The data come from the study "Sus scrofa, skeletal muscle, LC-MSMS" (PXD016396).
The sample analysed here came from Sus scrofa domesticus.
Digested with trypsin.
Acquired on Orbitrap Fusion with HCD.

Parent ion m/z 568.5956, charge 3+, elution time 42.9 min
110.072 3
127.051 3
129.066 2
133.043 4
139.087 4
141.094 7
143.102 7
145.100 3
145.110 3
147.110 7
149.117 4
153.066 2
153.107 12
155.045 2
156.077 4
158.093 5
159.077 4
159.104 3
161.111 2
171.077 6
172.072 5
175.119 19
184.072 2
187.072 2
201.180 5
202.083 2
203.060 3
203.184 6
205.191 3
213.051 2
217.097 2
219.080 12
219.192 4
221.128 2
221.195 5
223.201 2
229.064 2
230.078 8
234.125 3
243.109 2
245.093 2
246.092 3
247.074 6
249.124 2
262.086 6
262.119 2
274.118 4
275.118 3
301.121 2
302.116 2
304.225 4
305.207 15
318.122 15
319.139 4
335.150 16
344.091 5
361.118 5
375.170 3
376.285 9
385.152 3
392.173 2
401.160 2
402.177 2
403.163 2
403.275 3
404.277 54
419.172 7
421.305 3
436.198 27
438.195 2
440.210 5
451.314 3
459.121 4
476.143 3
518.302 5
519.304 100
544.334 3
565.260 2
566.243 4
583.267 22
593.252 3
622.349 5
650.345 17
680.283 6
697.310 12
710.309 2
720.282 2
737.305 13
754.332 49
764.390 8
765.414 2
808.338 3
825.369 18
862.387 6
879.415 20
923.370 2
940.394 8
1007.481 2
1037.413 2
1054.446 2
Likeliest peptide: [iTRAQ8plex]-VDMNDAGNFTC[Carbamidomethyl]R
P(correct): 99%
Not ruled out: none
Share of listed intensity explained: 73%
Bonds covered: 11 of 11
Precursor neutral mass: 1702.765 Da
Order not shown by the fragments: none
Explained peaks:
int(AG) 129.066
imm. C(cam) 133.043
y1-NH3 158.093
int(DA-CO) 159.077
int(GN) 172.072
y1 175.119
int(DA) 187.072
int(ND-CO) 202.083
int(DM-CO) 219.080
int(FT-CO) 221.128
int(ND) 230.078
int(NF-CO) 234.125
int(AGN) 243.109
int(MN) 246.092
int(DM) 247.074
int(FT) 249.124
int(TC[Carbamidomethyl]) 262.086
int(NF) 262.119
y2-NH3 318.122
int(GNF) 319.139
y2 335.150
int(DMN) 361.118
a1 376.285
b1 404.277
y3-NH3 419.172
y3 436.198
int(DMND) 476.143
b2 519.304
y4-H2O 565.260
y4-NH3 566.243
y4 583.267
a3 622.349
b3 650.345
y5-NH3 680.283
y5 697.310
y6-NH3 737.305
y6 754.332
b4 764.390
y7-NH3 808.338
y7 825.369
b5-NH3 862.387
b5 879.415
y8-NH3 923.370
y8 940.394
b7 1007.481
y9-NH3 1037.413
y9 1054.446